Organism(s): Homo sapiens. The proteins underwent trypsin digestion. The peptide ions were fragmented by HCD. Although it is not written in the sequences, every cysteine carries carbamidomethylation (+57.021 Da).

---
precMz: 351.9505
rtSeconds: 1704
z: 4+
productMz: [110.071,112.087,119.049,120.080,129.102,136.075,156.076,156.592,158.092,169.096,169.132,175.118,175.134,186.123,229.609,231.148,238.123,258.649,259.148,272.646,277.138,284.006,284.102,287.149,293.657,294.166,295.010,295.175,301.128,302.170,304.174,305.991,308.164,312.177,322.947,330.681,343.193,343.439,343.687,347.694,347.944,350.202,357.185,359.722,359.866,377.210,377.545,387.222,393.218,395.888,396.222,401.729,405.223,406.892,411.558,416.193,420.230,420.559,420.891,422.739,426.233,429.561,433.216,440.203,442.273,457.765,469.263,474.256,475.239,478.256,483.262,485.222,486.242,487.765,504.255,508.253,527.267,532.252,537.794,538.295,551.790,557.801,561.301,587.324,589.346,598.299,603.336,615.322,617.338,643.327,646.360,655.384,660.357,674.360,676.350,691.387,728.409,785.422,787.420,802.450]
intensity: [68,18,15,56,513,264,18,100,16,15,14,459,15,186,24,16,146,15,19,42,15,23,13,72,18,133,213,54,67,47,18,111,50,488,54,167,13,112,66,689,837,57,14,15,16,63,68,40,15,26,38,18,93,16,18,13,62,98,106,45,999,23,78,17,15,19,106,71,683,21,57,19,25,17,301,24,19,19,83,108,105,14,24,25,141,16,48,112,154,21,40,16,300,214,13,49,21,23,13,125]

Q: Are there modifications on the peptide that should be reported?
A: The answer is no.

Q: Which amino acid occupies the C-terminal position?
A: Arginine, written R.

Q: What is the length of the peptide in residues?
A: Number of residues: 11.

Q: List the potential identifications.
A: KFREAIGKYHR
How sure: 0.99
Also possible: none found

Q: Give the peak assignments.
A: 110.071 = immonium H | 112.087 = immonium R-NH3 | 120.080 = immonium F | 136.075 = immonium Y | 156.592 = y2++ | 158.092 = y1-NH3 | 175.118 = y1 | 186.123 = int GK | 229.609 = y3-NH3++ | 238.123 = y3++ | 272.646 = b4-NH3++ | 293.657 = y4-NH3++ | 294.166 = y2-H2O | 301.128 = int YH | 302.170 = y4++ | 304.174 = int FR | 308.164 = b5-NH3++ | 312.177 = y2 | 330.681 = y5++ | 347.694 = p-NH3++++ | 347.944 = p-NH3++++ 13C | 357.185 = int REA | 377.210 = y9+++ | 377.545 = y9+++ 13C | 387.222 = y6++ | 393.218 = b7-NH3++ | 401.729 = b7++ | 422.739 = y7++ | 426.233 = y10+++ | 433.216 = int FRE | 475.239 = y3 | 478.256 = y8-H2O++ | 486.242 = int GKYH | 504.255 = int FREA | 603.336 = y4 | 615.322 = b5-NH3 | 643.327 = y5-NH3 | 660.357 = y5 | 728.409 = b6-NH3 | 785.422 = b7-NH3 | 802.450 = b7

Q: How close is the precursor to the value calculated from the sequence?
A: The m/z should be 351.9519 in theory, so the error is -4.1 ppm.